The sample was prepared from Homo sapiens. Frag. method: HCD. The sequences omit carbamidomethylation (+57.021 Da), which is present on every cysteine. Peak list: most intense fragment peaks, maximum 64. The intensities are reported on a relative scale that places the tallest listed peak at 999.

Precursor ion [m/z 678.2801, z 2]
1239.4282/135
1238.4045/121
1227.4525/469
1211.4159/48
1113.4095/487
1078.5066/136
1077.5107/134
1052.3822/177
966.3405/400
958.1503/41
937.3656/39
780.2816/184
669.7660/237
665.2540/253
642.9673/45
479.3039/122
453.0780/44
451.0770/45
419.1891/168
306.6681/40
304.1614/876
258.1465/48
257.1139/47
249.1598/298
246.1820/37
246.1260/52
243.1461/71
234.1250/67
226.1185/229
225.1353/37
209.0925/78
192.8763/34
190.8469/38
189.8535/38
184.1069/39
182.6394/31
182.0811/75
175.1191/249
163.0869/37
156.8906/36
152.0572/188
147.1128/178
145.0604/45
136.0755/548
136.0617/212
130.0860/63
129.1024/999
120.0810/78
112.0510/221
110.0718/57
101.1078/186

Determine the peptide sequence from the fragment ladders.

With a charge of 2+, the precursor at m/z 678.2801 amounts to 1354.546 Da as a neutral molecule.

The y ions, taken from the C-terminus, build up from water plus a proton (19.018):
y1 175.1191: +156.1013 = R
y2 304.1614: +129.0423 = E
y3 419.1891: +115.0277 = D
y5 665.2540: +246.0649 = a gap that fits D + M (order open)
y6 780.2816: +115.0276 = D
y8 966.3405: +186.0589 = a gap that fits A + D, or E + G (order open)
y9 1113.4095: +147.0690 = F
y10 1227.4525: +114.0430 = N
Whole peptide (MH+) minus the last y ion: 128.10 = K

b series read N-terminus first; origin at a proton (1.007):
b2 243.1461: +242.1388 = a gap that fits E + L/I, or K + N (order open)
b ion 937.3656: +694.2195 = a stretch that the mass alone does not identify
b ion 1052.3822: +115.0166 = D
Mass difference, last b ion to MH+ minus H2O: 285.16 = a gap that fits E + R, or V + W (order open)

These steps get as far as KNF<186.0589>D<246.0649>DER, leaving the gaps open.

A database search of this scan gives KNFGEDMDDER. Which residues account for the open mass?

186.0589: GE, 186.064 by calculation
246.0649: MD, 246.067 by calculation
Calculated mass 1354.546 Da; observed 1354.546 Da.

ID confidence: 99%
Interpreted peaks: y2 (304.1614); y9 (1113.4095); y10 (1227.4525); y8 (966.3405); y5 (665.2540); y1 (175.1191); precursor-NH3(2+) (669.7660); b2-NH3 (226.1185); a1 (101.1078); y6 (780.2816); b9 (1052.3822); y3 (419.1891); F immonium (120.0810); b2 (243.1461); b8 (937.3656); b2-H2O (225.1353)